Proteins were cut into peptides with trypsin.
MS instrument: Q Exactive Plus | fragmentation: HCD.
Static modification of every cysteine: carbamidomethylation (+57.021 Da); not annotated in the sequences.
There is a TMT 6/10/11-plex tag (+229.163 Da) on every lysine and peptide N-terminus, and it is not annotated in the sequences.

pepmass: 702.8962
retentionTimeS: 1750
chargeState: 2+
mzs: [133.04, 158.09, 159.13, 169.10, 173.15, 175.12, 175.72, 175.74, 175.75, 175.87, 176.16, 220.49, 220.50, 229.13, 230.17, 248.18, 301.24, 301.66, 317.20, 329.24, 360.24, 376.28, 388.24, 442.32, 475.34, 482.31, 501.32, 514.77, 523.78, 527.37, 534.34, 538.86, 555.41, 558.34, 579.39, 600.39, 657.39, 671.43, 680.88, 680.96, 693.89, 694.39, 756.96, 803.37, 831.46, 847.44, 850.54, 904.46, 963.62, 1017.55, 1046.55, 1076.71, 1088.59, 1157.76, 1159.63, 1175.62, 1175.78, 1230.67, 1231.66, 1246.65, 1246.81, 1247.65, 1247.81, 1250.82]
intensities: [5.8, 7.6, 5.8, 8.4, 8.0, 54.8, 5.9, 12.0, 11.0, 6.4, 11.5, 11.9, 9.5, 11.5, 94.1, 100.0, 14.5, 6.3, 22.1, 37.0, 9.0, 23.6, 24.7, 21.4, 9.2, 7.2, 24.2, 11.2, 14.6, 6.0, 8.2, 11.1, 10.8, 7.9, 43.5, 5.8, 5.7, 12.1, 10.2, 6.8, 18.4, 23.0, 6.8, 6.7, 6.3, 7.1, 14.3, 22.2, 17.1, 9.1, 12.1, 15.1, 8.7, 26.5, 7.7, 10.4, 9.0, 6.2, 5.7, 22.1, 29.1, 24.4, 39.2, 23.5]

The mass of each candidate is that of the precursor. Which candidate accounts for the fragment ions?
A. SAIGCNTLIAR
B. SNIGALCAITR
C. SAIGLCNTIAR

Answer: C
b and y ions matched: 12 for A, 4 for B and 14 for C.

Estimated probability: 99%
Fragment ions: {"175.12": "y1", "847.44": "y7", "904.46": "y8", "1017.55": "y9", "1088.59": "y10", "317.20": "b1", "388.24": "b2", "501.32": "b3", "558.34": "b4", "671.43": "b5", "831.46": "b6", "1046.55": "b8", "1159.63": "b9", "1230.67": "b10", "158.09": "y1-NH3", "229.13": "y2-NH3", "360.24": "a2", "693.89": "prec-H2O++", "694.39": "prec-NH3++", "133.04": "Imm-C(cam)", "230.17": "tag ion"}